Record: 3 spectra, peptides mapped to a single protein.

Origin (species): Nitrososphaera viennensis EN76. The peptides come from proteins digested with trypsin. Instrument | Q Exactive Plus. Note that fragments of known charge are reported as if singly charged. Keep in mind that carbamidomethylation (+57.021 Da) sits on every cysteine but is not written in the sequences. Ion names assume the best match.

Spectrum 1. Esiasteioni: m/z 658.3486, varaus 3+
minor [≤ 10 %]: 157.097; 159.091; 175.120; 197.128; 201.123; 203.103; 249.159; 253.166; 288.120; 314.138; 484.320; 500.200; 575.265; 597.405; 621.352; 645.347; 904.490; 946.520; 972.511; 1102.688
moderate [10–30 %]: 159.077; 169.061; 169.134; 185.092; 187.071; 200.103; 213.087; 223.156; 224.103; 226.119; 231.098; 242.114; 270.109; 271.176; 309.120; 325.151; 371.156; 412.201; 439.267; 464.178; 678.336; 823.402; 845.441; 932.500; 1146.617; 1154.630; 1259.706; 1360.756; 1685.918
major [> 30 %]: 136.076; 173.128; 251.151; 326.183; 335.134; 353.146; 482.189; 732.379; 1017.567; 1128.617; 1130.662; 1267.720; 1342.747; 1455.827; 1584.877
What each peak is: 136.076 (Imm-Y), 159.077 (a2), 169.061 (b2-H2O), 187.071 (b2), 270.109 (b3-H2O), 288.120 (b3), 326.183 (y3), 371.156 (b4-H2O), 439.267 (y4), 500.200 (b5-H2O), 621.352 (y11^2+), 972.511 (y9), 1128.617 (y10), 1342.747 (y12), 1455.827 (y13), 1584.877 (y14), 1685.918 (y15)
Sequence: EGTTELTLRPYSSVIHLG, 0.99

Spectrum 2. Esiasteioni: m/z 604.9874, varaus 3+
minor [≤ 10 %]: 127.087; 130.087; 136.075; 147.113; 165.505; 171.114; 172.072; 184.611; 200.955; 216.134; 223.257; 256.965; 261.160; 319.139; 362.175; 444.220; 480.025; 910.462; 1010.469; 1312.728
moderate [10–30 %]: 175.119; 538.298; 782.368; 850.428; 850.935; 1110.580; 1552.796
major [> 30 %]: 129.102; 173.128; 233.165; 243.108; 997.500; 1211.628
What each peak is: 136.075 (Imm-Y), 171.114 (int. AV), 172.072 (int. GN), 175.119 (y1), 216.134 (int. SK), 233.165 (a2), 243.108 (int. GNA), 261.160 (b2), 319.139 (int. FGN), 538.298 (y4), 782.368 (y6), 850.428 (y15^2+), 850.935 (y15^2+ iso1), 910.462 (y7), 997.500 (y8), 1110.580 (y9), 1211.628 (y10), 1552.796 (y14)
Sequence: IFGNAVTLSKEDSYLR, 0.99

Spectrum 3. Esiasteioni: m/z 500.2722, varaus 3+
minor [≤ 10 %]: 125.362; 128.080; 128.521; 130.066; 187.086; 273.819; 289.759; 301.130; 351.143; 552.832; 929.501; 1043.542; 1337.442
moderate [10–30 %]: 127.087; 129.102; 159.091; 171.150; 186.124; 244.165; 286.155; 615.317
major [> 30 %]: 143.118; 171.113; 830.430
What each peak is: 129.102 (y1-H2O), 143.118 (a2), 159.091 (Imm-W), 171.113 (b2), 244.165 (y2), 286.155 (int. VW), 301.130 (int. WN), 615.317 (y10^2+), 830.430 (y7), 929.501 (y8), 1043.542 (y9)
Sequence: AVVWNVDESRVPK, 0.99

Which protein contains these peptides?
RPA-like protein (NVIE_024700, A0A060HJJ6).

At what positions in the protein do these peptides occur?
AVVWNVDESRVPK (233-245), IFGNAVTLSKEDSYLR (349-364), EGTTELTLRPYSSVIHLG (464-481).

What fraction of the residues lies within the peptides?
Out of 481 residues, 47; that is 10%.